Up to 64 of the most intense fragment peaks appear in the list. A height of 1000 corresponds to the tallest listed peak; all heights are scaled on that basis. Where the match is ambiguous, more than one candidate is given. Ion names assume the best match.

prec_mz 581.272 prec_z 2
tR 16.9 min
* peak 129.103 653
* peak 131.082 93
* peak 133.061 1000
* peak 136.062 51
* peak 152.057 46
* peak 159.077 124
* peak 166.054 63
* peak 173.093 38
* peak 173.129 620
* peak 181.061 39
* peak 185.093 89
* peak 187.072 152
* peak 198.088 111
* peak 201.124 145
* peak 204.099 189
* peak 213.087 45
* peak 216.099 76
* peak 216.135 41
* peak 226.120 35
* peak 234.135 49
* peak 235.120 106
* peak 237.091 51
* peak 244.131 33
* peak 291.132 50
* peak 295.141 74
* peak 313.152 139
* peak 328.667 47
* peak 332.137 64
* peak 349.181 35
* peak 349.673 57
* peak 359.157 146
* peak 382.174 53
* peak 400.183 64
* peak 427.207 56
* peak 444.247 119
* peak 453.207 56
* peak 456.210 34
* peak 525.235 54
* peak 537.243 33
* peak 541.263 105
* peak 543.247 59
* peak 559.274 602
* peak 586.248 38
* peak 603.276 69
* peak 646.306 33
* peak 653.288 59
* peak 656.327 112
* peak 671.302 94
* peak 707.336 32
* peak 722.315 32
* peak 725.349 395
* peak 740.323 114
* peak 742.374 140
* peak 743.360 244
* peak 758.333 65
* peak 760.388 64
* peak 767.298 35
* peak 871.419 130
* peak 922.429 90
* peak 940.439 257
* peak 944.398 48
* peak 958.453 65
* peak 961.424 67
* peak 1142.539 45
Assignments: [(133.06, "y1"), (204.10, "y2"), (291.13, "y3"), (603.28, "y6"), (961.42, "y9"), (201.12, "b2"), (444.25, "b4"), (559.27, "b5"), (656.33, "b6"), (328.67, "b6(2+)"), (743.36, "b7"), (871.42, "b8"), (958.45, "b9"), (187.07, "y2-NH3"), (586.25, "y6-NH3"), (944.40, "y9-NH3"), (541.26, "b5-H2O"), (725.35, "b7-H2O"), (427.21, "b8-H2O(2+)"), (940.44, "b9-H2O"), (173.13, "a2"), (131.08, "internal SA-CO"), (159.08, "internal SA"), (185.09, "internal PS"), (198.09, "internal SQ-H2O"), (213.09, "internal DP"), (216.10, "internal SQ"), (216.14, "internal KD-CO"), (244.13, "internal KD"), (295.14, "internal PSQ-H2O"), (313.15, "internal PSQ"), (359.16, "internal KDD"), (400.18, "internal PSQS"), (456.21, "internal KDDP")]
Candidate: SLKDDPSQSAN
Conf.: secure, 99%
Calculated mass: 1160.5309 Da | Share of listed intensity explained: 70% | Bond coverage: 8 of 10 | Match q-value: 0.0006 | Taxon: Staphylococcus aureus | Observed mass: 1160.529 Da | Order taken from the database: S1-L2, K3-D4

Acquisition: Sample source (organism): Homo sapiens. These are peptides measured without any protease digest. The experiment used orbitrap as its mass spectrometer.